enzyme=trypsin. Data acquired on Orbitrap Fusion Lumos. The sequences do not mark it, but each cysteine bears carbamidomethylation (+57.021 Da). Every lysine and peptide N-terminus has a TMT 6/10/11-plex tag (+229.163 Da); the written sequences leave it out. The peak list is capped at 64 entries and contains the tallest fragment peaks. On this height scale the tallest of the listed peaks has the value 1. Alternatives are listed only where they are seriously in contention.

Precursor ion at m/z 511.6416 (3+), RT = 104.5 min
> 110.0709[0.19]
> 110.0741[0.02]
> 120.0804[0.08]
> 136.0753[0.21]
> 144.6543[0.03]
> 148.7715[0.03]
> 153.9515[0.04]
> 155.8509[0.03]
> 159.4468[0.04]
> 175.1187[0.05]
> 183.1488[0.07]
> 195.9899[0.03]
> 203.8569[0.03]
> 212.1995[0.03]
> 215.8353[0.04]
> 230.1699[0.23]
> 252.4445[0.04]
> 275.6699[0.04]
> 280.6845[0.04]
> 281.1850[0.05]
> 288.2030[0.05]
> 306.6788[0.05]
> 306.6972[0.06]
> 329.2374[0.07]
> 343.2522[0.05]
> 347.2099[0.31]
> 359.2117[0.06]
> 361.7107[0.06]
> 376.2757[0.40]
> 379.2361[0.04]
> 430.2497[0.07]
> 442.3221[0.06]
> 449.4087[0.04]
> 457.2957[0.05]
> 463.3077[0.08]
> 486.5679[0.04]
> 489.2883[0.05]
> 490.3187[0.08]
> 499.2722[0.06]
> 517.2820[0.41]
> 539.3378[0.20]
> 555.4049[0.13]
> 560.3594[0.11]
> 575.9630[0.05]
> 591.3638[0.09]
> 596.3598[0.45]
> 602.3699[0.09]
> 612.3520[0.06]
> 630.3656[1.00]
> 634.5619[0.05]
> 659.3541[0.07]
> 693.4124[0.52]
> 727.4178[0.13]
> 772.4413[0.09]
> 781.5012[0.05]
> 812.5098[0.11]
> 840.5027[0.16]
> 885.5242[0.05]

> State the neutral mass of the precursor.
1531.903 Da, from (m/z − 1.00728) × 3.

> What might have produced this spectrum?
EASLPLPGYK
Confidence: confident, 99%
Other contenders: n/a

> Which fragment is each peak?
- 630.3656: b4
- 693.4124: y4
- 596.3598: y3
- 517.2820: b3
- 376.2757: y1
- 347.2099: y4++
- 230.1699: cleaved tag
- 136.0753: imm(Y)
- 539.3378: y2
- 840.5027: b6
- 727.4178: b5
- 812.5098: a6
- 602.3699: a4
- 430.2497: b2
- 612.3520: b4-H2O
- 359.2117: b1
- 499.2722: b3-H2O
- 489.2883: a3

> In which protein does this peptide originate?
Plastin 1 (PLS1, A0ABI7YV17), residues 135 to 144.

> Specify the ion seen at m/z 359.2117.
m/z 359.2117 = b1; the first residue (E), charge 1+.

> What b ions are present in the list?
b1, b2, b3, b4, b5 and b6.

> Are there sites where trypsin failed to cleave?
No, none.